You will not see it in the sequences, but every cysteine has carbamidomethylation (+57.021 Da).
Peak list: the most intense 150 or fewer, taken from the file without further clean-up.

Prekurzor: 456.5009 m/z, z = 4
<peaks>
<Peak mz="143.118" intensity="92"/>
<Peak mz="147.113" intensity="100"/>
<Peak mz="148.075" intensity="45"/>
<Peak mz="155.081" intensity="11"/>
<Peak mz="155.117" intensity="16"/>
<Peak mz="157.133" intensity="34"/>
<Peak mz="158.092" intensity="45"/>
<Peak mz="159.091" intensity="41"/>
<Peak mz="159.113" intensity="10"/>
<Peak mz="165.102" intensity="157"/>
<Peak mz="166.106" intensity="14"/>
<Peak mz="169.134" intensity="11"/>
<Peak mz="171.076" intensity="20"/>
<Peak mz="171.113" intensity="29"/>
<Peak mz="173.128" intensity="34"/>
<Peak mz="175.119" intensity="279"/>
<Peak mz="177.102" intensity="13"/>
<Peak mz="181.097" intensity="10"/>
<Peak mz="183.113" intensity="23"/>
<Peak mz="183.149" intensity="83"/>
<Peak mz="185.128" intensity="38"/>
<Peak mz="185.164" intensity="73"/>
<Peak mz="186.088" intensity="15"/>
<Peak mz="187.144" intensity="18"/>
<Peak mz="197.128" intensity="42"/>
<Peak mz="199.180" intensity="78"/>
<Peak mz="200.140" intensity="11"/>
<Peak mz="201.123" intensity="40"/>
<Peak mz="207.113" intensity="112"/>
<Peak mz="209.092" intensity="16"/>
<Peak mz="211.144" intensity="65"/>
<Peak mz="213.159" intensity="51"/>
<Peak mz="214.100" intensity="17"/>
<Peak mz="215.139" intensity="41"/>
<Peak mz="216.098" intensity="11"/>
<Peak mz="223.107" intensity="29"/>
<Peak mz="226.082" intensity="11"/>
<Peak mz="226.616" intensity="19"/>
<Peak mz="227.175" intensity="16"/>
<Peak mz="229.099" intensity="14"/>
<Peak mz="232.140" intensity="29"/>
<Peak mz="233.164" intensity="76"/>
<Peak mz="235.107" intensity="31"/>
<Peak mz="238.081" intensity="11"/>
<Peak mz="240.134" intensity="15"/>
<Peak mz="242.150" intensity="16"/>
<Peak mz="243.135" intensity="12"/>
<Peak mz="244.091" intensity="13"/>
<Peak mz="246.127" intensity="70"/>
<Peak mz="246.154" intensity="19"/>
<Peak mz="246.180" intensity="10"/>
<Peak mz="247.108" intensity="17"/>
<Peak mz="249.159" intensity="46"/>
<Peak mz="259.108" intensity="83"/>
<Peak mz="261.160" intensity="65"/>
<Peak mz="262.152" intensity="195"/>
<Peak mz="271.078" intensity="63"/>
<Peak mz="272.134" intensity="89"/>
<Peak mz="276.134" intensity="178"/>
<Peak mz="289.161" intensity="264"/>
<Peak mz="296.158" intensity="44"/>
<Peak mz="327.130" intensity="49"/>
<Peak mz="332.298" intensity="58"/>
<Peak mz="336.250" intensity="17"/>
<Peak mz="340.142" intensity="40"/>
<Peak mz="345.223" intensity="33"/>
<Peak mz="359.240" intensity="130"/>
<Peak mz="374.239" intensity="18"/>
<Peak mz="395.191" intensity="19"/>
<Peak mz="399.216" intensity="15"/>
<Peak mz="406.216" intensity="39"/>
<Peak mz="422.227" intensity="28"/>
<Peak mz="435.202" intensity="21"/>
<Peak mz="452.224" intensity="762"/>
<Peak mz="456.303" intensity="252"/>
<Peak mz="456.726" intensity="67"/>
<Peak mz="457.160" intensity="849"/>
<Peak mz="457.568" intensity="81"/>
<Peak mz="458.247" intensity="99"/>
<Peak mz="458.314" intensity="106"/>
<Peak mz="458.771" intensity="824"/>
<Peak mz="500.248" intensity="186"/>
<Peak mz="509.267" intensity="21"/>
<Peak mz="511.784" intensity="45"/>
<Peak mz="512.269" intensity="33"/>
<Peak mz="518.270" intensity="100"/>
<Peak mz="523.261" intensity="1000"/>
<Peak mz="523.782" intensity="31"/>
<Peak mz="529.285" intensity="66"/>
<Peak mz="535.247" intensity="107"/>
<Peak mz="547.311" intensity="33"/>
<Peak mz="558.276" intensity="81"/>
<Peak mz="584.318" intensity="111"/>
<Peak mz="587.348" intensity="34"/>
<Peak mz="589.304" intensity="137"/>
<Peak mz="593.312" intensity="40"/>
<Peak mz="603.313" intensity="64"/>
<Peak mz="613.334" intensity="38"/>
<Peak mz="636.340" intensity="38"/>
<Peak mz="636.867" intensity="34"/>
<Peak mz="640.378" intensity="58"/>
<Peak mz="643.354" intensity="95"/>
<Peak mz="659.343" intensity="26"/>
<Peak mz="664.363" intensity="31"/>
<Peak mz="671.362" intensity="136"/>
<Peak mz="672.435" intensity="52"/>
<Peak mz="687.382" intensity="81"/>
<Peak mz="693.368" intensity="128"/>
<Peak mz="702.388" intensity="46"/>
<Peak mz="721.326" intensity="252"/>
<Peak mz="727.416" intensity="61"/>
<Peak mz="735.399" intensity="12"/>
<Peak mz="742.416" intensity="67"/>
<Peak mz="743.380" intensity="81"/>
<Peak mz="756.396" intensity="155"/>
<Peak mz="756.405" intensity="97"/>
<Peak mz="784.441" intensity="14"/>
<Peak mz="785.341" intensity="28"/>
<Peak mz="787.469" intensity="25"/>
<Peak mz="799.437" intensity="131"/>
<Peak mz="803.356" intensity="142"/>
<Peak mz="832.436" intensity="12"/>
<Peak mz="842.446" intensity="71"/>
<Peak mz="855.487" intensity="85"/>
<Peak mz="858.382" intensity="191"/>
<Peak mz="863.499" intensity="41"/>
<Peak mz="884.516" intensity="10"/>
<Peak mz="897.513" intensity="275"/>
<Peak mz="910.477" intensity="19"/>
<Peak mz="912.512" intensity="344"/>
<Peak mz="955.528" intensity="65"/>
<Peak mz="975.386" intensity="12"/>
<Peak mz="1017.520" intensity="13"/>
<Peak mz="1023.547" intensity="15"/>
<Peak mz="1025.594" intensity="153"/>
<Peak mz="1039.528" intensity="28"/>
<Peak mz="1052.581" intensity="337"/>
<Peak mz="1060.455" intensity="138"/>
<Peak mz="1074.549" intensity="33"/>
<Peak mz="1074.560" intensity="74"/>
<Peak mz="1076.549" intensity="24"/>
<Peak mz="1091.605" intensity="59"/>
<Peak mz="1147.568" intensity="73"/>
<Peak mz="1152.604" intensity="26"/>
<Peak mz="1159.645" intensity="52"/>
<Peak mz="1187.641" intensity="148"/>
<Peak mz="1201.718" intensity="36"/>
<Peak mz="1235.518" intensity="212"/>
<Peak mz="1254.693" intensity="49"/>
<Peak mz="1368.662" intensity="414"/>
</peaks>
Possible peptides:
#1 FQGGKKEELIGIAYNR (prob. 99%)
Calculated mass: 1821.9737 Da | Backbone bonds with an ion: 9 of 15 | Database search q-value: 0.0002 | Protein match: Fermitin family homolog 2 (FERMT2, Q96AC1) | Organism: Homo sapiens | Precursor neutral mass: 1821.974 Da | Order taken from the database: F1-Q2, G3-K5, K6-L9
Labelled peaks:
158.092: y1-NH3+
175.119: y1+
226.616: y3++
242.150: int GIA
259.108: b2-NH3+
272.134: y2-NH3+
276.134: b2+
289.161: y2+
435.202: y3-NH3+
452.224: y3+
509.267: b9++
518.270: b5+
523.261: y4+
636.340: y5+
693.368: y6+
1159.645: a11+
1187.641: b11+

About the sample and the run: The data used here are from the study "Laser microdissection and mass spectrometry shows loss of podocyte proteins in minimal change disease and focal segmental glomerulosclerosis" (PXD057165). Derived from Homo sapiens. Recorded for this sample: material: kidney glomeruli (laser-microdissected, FFPE biopsy); clinical group: membranous nephropathy. Proteins were subjected to digestion with trypsin. Measurements were performed with Q Exactive as the instrument.